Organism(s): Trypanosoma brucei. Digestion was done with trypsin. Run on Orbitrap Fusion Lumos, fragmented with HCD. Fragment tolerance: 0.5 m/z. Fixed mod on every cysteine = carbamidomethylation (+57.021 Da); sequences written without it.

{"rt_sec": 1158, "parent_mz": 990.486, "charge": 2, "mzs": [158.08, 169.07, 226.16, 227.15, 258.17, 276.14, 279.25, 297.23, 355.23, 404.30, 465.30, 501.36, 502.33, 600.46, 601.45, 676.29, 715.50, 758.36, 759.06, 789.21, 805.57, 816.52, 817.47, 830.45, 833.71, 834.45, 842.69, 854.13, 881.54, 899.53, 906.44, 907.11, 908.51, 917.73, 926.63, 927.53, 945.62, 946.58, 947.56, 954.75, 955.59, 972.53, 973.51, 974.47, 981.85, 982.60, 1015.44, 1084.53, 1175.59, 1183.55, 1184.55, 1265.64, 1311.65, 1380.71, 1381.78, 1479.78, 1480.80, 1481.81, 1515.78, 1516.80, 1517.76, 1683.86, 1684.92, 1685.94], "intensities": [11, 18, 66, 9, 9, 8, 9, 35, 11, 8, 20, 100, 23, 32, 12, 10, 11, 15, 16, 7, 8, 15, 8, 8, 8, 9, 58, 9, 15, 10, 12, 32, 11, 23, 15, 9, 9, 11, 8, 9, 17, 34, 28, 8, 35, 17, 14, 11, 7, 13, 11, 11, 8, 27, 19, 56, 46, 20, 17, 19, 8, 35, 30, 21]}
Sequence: APKPAPKDDDDDDVPKEK
Conf.: 0.99
Formula: C84H134N22O33; Calculated monoisotopic mass: 1978.9484 Da; Matched intensity: 59%; Backbone bonds with an ion: 12 of 17
Peaks accounted for:
276.14,y2
404.30,y3
501.36,y4
600.46,y5
715.50,y6
830.45,y7
945.62,y8
1175.59,y10
1515.78,y13
758.36,y13 2+
1683.86,y15
842.69,y15 2+
906.44,y16 2+
169.07,b2
297.23,b3
465.30,b5
805.57,b8
1265.64,b12
1380.71,b13
1479.78,b14
789.21,b15 2+
917.73,b17 2+
258.17,y2-H2O
279.25,b3-H2O
981.85,parent-H2O 2+
502.33,y4 iso1
601.45,y5 iso1
1381.78,b13 iso1
1480.80,b14 iso1
1516.80,y13 iso1
1684.92,y15 iso1